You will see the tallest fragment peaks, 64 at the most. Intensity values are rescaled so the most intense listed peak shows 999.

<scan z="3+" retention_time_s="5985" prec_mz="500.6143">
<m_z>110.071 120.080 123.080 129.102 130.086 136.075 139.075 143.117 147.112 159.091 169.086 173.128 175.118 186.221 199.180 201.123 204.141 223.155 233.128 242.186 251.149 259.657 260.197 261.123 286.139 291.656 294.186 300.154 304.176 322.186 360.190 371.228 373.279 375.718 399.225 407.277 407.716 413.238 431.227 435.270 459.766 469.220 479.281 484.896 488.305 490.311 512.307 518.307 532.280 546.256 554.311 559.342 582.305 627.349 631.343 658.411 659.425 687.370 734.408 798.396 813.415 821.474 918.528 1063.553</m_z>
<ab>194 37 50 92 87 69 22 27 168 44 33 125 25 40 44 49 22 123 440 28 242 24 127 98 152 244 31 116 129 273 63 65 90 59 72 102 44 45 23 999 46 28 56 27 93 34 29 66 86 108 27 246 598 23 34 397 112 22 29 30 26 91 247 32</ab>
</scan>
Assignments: none
Sequence: unassigned
Observed mass: 1498.821 Da

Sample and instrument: Enzyme: trypsin. These are HCD spectra acquired on Q Exactive.